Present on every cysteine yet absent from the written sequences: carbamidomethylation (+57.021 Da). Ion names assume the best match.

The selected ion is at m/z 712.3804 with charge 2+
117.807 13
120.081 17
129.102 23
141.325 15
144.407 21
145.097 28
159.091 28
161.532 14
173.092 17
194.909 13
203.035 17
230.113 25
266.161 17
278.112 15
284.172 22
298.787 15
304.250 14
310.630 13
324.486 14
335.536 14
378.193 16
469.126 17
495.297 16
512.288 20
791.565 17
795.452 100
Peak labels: 284.17 [y2 +HK], 795.45 [y7], 173.09 [b2 +TA], 230.11 [b3 +G], 129.10 [y1-H2O], 266.16 [y2-H2O], 145.10 [a2], 512.29 [int(PMGLI)], 159.09 [immonium W]
Peptide matches:
#1 TAGWNVPMGLIHK, 90%
Theoretical neutral mass: 1422.7442 Da
Error: +1.4 ppm
Intensity explained: 52%
Backbone bonds with an ion: 4 of 12
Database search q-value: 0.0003
Order taken from the database: T1-A2, W4-V6, P7-I11, H12-K13

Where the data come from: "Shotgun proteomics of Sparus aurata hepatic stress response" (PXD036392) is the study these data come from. Sample species: Sparus aurata. Digestion was done with trypsin. The instrument in this experiment was Q Exactive.